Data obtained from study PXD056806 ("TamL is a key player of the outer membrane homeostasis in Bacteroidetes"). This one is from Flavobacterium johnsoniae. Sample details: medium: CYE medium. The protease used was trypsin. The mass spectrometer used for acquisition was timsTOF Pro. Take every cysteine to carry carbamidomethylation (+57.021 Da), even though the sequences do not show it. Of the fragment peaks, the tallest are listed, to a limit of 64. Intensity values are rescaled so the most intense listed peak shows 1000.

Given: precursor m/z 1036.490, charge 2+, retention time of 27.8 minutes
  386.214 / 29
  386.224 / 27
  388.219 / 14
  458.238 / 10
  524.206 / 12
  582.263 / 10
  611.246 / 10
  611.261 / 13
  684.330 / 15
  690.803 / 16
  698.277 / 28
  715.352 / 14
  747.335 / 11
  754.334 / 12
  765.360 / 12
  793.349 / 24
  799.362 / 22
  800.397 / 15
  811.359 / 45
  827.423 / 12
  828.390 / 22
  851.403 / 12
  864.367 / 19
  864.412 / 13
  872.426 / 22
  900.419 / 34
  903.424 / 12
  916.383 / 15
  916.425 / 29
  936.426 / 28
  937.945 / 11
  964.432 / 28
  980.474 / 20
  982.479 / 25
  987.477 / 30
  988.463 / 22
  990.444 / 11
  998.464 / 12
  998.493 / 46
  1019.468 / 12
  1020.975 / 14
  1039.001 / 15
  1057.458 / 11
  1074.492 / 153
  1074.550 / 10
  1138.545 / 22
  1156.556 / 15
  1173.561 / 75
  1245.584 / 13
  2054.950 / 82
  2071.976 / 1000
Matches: {"SINGNNDLAVSASNNNTPNR": "highly likely, 90%"}
Modifications: none; Molecular formula: C81H134N30O34; Monoisotopic mass: 2070.9679 Da; Bonds covered: 8 of 19; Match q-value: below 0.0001; Source protein: TonB-dependent transporter Oar-like beta-barrel domain-containing protein (Fjoh_3841, A5FD66); Position in protein: 863-882; Order not fixed by the main ion series: S1-I2, N3-L8, S13-N14, N15-T17, P18-R20
Interpreted peaks:
ion	m/z
y3	386.214
b6-H2O	582.263
b7-NH3	698.277
y6	715.352
b8-NH3	811.359
b8	828.390
y8	916.425
y18 2+	936.426
b10-H2O	980.474
y9	987.477
b10	998.493
y10-NH3	1057.458
y10	1074.492
b12-H2O	1138.545
b12	1156.556
y11	1173.561
precursor	2071.976